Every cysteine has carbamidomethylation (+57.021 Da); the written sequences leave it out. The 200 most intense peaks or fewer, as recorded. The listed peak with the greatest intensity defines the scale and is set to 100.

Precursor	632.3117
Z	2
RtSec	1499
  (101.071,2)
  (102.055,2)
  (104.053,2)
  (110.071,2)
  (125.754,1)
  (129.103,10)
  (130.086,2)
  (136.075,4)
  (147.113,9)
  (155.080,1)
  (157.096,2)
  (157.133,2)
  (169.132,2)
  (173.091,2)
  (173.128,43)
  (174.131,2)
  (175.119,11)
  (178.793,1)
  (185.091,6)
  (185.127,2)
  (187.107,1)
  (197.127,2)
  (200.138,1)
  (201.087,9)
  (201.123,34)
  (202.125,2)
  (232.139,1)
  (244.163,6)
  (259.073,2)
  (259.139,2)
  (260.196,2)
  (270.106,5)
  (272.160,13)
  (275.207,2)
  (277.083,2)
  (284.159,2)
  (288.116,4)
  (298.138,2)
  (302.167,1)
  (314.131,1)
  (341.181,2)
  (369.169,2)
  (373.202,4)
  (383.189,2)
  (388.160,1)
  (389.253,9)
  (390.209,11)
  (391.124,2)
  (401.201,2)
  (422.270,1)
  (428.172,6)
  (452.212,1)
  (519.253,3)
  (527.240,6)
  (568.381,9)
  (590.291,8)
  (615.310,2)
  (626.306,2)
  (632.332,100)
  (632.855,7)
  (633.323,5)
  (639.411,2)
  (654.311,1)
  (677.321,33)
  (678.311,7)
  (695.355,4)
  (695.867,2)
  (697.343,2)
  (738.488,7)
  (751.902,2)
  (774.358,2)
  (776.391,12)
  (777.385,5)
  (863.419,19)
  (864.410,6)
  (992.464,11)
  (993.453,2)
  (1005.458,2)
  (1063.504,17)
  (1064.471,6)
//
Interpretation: SLAESVSAEGTGR (99%)
Formula: C50H86N16O22 | Intensity explained: 47% | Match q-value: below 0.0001 | Protein match: Non-ribosomal peptide synthetase/polyketide synthase (MXAN_3779, Q1D5W2) | Organism: Myxococcus xanthus | Observed mass: 1262.609 Da
Annotation:
102.06 → imm E
157.13 → LA-28 internal
173.09 → AE-28 internal
173.13 → a(2)
174.13 → a(2) 13C
175.12 → y(1)
185.13 → LA internal
187.11 → SV internal
201.09 → AE internal
201.12 → b(2)
202.13 → b(2) 13C
232.14 → y(2)
244.16 → a(3)
272.16 → b(3)
288.12 → AES internal
383.19 → b(4)-18
390.21 → y(4)
401.20 → b(4)
519.25 → y(5)
590.29 → y(6)
677.32 → y(7)
776.39 → y(8)
863.42 → y(9)
992.46 → y(10)
1063.50 → y(11)

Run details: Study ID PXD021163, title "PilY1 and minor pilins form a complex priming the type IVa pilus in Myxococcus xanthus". The sample material stems from Myxococcus xanthus DK 1622. Sample conditions: strain: DK1622 derivative. Digested with trypsin. Instrument | Q Exactive.